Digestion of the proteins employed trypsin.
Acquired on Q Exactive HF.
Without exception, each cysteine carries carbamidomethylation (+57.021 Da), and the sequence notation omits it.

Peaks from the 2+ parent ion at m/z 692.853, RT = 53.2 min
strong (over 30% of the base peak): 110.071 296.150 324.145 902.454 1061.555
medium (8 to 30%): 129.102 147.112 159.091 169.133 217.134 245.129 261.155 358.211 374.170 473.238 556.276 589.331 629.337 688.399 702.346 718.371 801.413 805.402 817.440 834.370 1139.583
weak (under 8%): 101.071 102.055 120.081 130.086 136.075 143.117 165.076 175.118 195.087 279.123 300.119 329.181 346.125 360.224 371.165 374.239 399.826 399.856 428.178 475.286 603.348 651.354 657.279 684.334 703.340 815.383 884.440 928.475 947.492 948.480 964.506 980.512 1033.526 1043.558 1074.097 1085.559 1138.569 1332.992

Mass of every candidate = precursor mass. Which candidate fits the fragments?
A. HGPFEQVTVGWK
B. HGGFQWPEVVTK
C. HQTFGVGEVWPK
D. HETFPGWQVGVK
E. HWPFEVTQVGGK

Answer: E, HWPFEVTQVGGK. Counting the matched b and y ions gives 2 for A, 2 for B, 1 for C, 1 for D and 9 for E.

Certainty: 0.99
Peak assignments: 101.071 = Q immonium; 102.055 = E immonium; 110.071 = H immonium; 120.081 = F immonium; 129.102 = y1-H2O; 130.086 = y1-NH3; 147.112 = y1; 159.091 = W immonium; 217.134 = int. PF-CO; 245.129 = int. PF; 261.155 = y3; 296.150 = a2; 324.145 = b2; 329.181 = int. VTQ; 360.224 = y4; 374.170 = int. PFE; 473.238 = int. PFEV; 589.331 = y6; 684.334 = precursor-NH3(2+); 688.399 = y7; 702.346 = int. PFEVTQ; 817.440 = y8; 964.506 = y9; 1043.558 = y10-H2O; 1061.555 = y10